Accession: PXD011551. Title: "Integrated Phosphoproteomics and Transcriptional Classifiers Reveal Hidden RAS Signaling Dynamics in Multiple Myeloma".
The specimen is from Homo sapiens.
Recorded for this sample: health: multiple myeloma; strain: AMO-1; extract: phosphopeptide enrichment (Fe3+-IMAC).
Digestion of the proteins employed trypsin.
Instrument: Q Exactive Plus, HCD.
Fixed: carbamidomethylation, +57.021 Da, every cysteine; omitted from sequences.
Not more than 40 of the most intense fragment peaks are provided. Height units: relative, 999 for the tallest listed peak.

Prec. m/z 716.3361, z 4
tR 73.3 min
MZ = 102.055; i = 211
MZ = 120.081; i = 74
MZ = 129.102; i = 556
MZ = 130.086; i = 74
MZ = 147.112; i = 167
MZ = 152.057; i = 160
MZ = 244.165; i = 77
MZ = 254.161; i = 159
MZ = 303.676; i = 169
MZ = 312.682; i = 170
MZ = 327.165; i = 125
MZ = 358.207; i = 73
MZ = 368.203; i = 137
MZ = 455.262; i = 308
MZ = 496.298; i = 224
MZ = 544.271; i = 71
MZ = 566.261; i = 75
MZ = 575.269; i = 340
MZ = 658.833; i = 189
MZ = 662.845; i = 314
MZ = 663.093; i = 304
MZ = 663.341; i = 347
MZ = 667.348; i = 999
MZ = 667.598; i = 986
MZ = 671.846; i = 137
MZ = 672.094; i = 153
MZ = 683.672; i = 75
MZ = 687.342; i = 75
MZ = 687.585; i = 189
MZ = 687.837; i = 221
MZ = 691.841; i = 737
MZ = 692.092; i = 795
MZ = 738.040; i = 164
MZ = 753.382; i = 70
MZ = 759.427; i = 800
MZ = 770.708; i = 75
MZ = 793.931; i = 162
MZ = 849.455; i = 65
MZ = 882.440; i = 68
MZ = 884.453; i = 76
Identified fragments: {"y_1": 147.112, "y_3": 358.207, "y_4": 455.262, "y_13²⁺": 759.427, "b_2": 254.161, "b_3": 368.203, "b_4": 496.298, "b_5²⁺": 312.682, "b_7": 882.440, "y_1-H2O": 129.102, "y_1-NH3": 130.086, "y_14-H3PO4²⁺": 793.931, "b_5-H2O²⁺": 303.676, "precursor-H3PO4⁴⁺": 691.841, "immonium E": 102.055, "precursor-H3PO4⁴⁺ 13C": 692.092}
Match: RPNKQEES[+79.9663]ES[+79.9663]PVERPLKENPPNK
Assignment confidence: high
Could also be: none
Monoisotopic mass: 2861.3110 Da
Backbone bonds with an ion: 9 of 22
Species: Homo sapiens
Order taken from the database: R1-P2, S8-S10, P11-N19, P21-N22